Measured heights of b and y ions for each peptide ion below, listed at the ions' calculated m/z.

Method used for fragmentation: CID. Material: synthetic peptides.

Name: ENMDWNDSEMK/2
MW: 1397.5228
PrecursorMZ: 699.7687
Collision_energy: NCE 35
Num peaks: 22
244.093 7 b2
278.153 15 y2
375.133 2 b3
407.196 5 y3
455.192 7 y7 2+
490.160 6 b4
494.228 24 y4
512.706 3 y8 2+
578.226 22 y9 2+
609.255 43 y5
635.247 11 y10 2+
676.240 7 b5
723.298 100 y6
790.282 3 b6
905.309 5 b7
909.377 48 y7
992.341 2 b8
1024.404 54 y8
1121.384 5 b9
1155.445 18 y9
1252.425 10 b10
1269.487 3 y10

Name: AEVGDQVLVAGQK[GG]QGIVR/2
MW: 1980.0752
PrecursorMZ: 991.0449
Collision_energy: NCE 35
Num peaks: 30
387.271 1 y3
444.293 9 y4
472.204 2 b5
572.352 11 y5
585.341 1 y10 2+
600.262 4 b6
641.883 1 y11 2+
699.331 9 b7
755.447 6 y13 2+
812.415 17 b8
814.489 17 y6
841.471 6 y15 2+
854.455 1 b16 2+
891.005 13 y16 2+
911.483 17 b9
942.548 9 y7
982.520 3 b10
999.569 63 y8
1039.542 2 b11
1070.607 100 y9
1167.600 3 b12
1169.675 43 y10
1282.759 42 y11
1381.827 10 y12
1409.738 5 b13
1509.886 2 y13
1537.797 5 b14
1594.818 1 b15
1707.902 4 b16
1806.971 7 b17

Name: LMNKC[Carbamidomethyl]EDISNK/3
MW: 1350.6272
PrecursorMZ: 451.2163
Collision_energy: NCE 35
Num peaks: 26
147.113 1 y1
231.140 2 y4 2+
244.138 3 b4 2+
245.132 13 b2
261.156 4 y2
288.653 4 y5 2+
324.154 7 b5 2+
348.188 35 y3
353.174 1 y6 2+
388.675 11 b6 2+
433.190 11 y7 2+
446.189 2 b7 2+
461.272 22 y4
487.270 5 b4
497.237 3 y8 2+
502.731 8 b8 2+
546.247 4 b9 2+
554.259 100 y9 2+
576.299 31 y5
603.268 4 b10 2+
619.779 59 y10 2+
647.300 12 b5
705.341 7 y6
776.343 2 b6
865.372 1 y7
891.370 4 b7

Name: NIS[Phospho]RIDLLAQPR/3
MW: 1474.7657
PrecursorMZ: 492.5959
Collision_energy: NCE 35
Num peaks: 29
175.119 4 y1
200.619 11 y3 2+
228.134 12 b2
236.137 4 y4 2+
272.172 21 y2
292.679 13 y5 2+
332.663 2 b5 2+
349.221 13 y6 2+
390.176 13 b6 2+
395.133 2 b3
400.230 32 y3
406.735 5 y7 2+
446.718 28 b7 2+
463.277 4 y8 2+
471.267 100 y4
503.260 14 b8 2+
538.779 24 b9 2+
541.327 2 y9 2+
551.234 3 b4
584.352 22 y5
602.808 27 b10 2+
624.827 44 y10 2+
664.318 4 b5
681.369 5 y11 2+
697.436 6 y6
779.345 10 b6
812.462 3 y7
892.429 28 b7
1005.513 2 b8

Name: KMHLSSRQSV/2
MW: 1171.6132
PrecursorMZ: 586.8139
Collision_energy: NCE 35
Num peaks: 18
260.143 5 b2
333.177 1 y3
397.202 11 b3
420.729 3 b7 2+
457.246 100 y8 2+
484.758 13 b8 2+
489.278 4 y4
510.286 19 b4
522.766 57 y9 2+
528.274 31 b9 2+
576.310 9 y5
663.342 78 y6
684.350 1 b6
776.426 54 y7
840.451 6 b7
913.485 35 y8
1044.526 13 y9
1055.542 1 b9

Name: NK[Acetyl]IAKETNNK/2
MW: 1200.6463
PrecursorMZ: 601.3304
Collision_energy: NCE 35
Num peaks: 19
261.156 6 y2
285.156 94 b2
363.711 1 b6 2+
375.199 8 y3
398.240 49 b3
459.256 5 y8 2+
469.277 22 b4
471.256 4 b8 2+
476.246 29 y4
528.278 6 b9 2+
544.309 29 y9 2+
605.289 3 y5
726.414 19 b6
733.384 28 y6
804.421 88 y7
827.462 10 b7
917.505 100 y8
941.505 14 b8
1055.548 14 b9

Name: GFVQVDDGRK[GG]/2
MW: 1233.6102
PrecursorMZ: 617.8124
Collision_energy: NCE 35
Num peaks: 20
205.097 9 b2
261.156 7 y1
304.166 21 b3
352.670 2 y5 2+
417.257 3 y2
432.224 13 b4
466.233 14 y7 2+
474.278 33 y3
487.738 3 b9 2+
515.767 41 y8 2+
531.293 36 b5
589.305 49 y4
646.320 9 b6
704.332 100 y5
761.346 12 b7
803.401 67 y6
818.368 2 b8
931.459 33 y7
974.469 14 b9
1030.528 5 y8

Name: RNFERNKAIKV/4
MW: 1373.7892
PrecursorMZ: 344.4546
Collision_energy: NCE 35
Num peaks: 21
215.655 11 y4 2+
246.181 7 y2
271.151 11 b2
276.852 7 y7 3+
315.839 2 b7 3+
319.866 5 y8 3+
352.185 4 b5 2+
359.265 11 y3
368.889 4 y9 3+
377.212 4 b9 3+
406.903 4 y10 3+
409.207 9 b6 2+
414.774 19 y7 2+
418.220 16 b3
419.911 100 b10 3+
430.302 7 y4
473.254 46 b7 2+
479.296 4 y8 2+
508.773 4 b8 2+
547.262 4 b4
565.315 12 b9 2+

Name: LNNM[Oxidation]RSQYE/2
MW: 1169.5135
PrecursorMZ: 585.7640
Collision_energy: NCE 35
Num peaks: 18
228.134 9 b2
311.124 80 y2
342.177 4 b3
415.179 4 y6 2+
430.706 8 b7 2+
439.182 5 y3
472.201 18 y7 2+
489.213 3 b4
512.237 100 b8 2+
526.214 5 y4
529.222 5 y8 2+
645.314 14 b5
682.315 11 y5
732.346 19 b6
829.351 5 y6
860.404 99 b7
943.394 34 y7
1023.468 8 b8